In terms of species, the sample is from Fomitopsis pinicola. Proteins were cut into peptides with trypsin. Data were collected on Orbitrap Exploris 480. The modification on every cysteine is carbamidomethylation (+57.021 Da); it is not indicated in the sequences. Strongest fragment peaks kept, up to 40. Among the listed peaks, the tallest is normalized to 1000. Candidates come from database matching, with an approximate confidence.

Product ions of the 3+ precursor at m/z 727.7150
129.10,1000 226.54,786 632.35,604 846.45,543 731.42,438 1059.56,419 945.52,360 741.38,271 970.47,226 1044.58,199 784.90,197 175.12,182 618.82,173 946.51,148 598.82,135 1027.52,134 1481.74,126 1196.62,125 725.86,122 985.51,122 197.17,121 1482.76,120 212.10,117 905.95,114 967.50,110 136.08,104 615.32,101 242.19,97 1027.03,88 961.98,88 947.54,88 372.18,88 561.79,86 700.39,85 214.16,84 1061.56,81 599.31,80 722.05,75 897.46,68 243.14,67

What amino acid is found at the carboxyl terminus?
Arginine (R)

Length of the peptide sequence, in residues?
19 amino acid residues.

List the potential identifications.
KLEELSPSTHNVDVPNVFR, secure

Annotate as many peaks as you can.
632.35 → y5
846.45 → y7
731.42 → y6
1059.56 → y9
945.52 → y8
741.38 → y13++
970.47 → y17++
784.90 → y14++
175.12 → y1
618.82 → b11++
598.82 → y10++
1027.52 → y18++ 13C
1481.74 → y13
1196.62 → y10
725.86 → b13++
985.51 → b9
212.10 → int(PN)
905.95 → y16++
967.50 → b9-H2O
615.32 → y5-NH3
242.19 → b2
1027.03 → y18++
961.98 → y17-NH3++
372.18 → int(LEE)
561.79 → b10++
700.39 → b6
722.05 → parent-NH3+++
897.46 → y16-NH3++
243.14 → int(LE)

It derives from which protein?
Eukaryotic translation initiation factor 5A (FOMPIDRAFT_1051070, S8FKJ4, Fomitopsis schrenkii), residues 72 to 90.